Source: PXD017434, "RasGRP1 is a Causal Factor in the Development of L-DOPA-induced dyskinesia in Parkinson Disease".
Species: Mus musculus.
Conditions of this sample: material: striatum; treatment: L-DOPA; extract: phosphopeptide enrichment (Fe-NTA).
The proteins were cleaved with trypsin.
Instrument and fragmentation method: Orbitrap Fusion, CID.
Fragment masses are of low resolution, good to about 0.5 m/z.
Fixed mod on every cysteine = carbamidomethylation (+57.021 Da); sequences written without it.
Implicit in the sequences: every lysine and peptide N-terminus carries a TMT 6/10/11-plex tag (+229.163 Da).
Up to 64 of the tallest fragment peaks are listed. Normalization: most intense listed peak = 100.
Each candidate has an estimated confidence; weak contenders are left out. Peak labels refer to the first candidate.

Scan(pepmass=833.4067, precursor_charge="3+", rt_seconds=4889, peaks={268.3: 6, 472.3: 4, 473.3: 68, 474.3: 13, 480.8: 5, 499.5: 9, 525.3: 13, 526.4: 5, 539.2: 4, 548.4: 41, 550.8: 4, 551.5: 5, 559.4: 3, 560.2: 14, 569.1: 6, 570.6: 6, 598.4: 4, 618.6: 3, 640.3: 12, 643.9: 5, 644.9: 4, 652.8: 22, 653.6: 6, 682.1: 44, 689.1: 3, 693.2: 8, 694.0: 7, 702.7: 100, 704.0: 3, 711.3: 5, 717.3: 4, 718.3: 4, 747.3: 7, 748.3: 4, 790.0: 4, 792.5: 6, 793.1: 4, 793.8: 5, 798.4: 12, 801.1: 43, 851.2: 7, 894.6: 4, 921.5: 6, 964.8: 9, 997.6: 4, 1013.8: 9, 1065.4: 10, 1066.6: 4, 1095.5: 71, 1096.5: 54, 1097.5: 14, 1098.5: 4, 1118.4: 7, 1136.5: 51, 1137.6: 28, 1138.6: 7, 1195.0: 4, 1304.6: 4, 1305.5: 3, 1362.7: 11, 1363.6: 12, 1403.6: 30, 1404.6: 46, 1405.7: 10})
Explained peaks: {"y2+": 473.3, "y2+ 13C": 474.3, "y8-H3PO4++": 499.5, "y8++": 548.4, "b10-H2O++ or b10-NH3++": 560.2, "y3+": 640.3, "b12-H2O++": 643.9, "b12++": 652.8, "y11++": 682.1, "b13-H2O++ or y4-H2O+": 693.2, "b13++": 702.7, "y4+": 711.3, "y12++": 717.3, "b5+": 747.3, "b5+ 13C": 748.3, "y5+": 798.4, "prec-H3PO4+++": 801.1, "b17++": 894.6, "b7+": 921.5, "b19-H3PO4++": 964.8, "y8-H3PO4+": 997.6, "b19++": 1013.8, "b9+": 1065.4, "b9+ 13C": 1066.6, "y8+": 1095.5, "y8+ 13C": 1096.5, "b10+": 1136.5, "b10+ 13C": 1137.6, "b12+": 1304.6, "b12+ 13C": 1305.5, "y11+": 1362.7, "y11+ 13C": 1363.6, "b13+": 1403.6}
Peptide matches:
* AETSESSGSAPAVPEASAS(ph)PK, probability 98%
PTMs: phosphorylation on S19
Theoretical neutral mass: 2497.1991 Da
Error: -0.3 ppm
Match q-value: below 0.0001
Protein: Methyl-CpG-binding protein 2 (Mecp2, Q9Z2D6)
Protein positions: 62-82
Neutral mass: 2497.198 Da